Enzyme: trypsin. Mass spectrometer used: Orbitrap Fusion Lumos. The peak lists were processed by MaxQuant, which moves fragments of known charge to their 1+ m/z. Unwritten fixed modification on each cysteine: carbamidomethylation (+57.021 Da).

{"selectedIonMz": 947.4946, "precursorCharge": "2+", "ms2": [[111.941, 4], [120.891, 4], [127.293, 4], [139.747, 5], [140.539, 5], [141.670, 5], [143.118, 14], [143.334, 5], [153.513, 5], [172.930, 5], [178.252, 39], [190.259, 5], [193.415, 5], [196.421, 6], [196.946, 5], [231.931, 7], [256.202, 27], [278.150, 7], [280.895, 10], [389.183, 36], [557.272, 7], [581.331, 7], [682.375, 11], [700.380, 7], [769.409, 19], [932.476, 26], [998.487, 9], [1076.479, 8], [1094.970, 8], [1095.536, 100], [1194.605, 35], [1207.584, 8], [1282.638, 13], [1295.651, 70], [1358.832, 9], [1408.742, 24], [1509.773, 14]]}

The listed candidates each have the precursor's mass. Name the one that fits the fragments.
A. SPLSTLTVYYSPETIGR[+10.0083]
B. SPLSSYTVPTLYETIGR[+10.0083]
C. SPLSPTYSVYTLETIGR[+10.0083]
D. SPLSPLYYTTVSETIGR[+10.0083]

Answer: A

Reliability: almost certain
Assignments:
581.331 b6-H2O
682.375 y6
700.380 b7
769.409 y7
932.476 y8
1095.536 y9
1194.605 y10
1295.651 y11
1408.742 y12
1509.773 y13